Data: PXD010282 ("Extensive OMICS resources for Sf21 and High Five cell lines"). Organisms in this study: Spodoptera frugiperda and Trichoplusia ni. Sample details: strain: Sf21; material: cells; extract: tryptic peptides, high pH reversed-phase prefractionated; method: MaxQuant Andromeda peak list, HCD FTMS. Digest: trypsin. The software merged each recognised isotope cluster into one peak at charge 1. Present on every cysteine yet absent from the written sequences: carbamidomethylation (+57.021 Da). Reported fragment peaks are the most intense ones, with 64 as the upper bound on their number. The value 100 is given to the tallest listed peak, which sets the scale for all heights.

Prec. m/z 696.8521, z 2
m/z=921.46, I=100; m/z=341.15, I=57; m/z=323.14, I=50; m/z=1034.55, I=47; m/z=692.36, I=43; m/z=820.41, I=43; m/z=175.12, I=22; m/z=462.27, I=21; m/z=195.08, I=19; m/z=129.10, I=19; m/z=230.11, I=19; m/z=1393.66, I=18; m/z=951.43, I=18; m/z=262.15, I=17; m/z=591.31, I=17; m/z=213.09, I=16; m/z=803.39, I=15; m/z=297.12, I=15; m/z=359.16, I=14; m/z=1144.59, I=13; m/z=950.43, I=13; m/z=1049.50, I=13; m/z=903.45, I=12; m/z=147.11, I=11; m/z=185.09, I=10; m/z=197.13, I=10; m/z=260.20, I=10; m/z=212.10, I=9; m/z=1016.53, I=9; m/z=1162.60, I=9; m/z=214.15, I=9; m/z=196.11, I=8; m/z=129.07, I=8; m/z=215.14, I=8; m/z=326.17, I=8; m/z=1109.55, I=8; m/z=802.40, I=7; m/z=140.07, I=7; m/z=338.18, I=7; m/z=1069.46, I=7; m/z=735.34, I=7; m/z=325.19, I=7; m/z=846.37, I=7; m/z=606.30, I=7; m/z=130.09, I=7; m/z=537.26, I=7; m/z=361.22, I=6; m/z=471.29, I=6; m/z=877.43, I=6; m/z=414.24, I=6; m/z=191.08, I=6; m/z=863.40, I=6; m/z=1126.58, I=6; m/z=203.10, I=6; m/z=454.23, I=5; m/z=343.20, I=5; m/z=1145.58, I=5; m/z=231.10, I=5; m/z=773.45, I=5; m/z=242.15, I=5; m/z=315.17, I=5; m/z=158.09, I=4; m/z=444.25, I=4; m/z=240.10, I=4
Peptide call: ETQLTQTETVSR
ID confidence: 0.99
Other possibilities: none
Modifications: none | Elemental formula: C56H97N17O24 | Monoisotopic mass: 1391.6892 Da | Bond coverage: 10 of 11 | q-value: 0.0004 | Observed mass: 1391.690 Da | Order not fixed by the main ion series: E1-T2
Annotation: 175.12 is y1, 262.15 is y2, 361.22 is y3, 462.27 is y4, 591.31 is y5, 692.36 is y6, 820.41 is y7, 921.46 is y8, 1034.55 is y9, 1162.60 is y10, 231.10 is b2, 359.16 is b3, 158.09 is y1-NH3, 803.39 is y7-NH3, 903.45 is y8-H2O, 1016.53 is y9-H2O, 1144.59 is y10-H2O, 1145.58 is y10-NH3, 213.09 is b2-H2O, 341.15 is b3-H2O, 454.23 is b4-H2O, 203.10 is a2, 197.13 is int(LT-H2O), 212.10 is int(TQ-H2O), 214.15 is int(QL-CO), 215.14 is int(LT), 230.11 is int(TQ), 242.15 is int(QL), 325.19 is int(TQL-H2O), 343.20 is int(TQL), 444.25 is int(TQLT)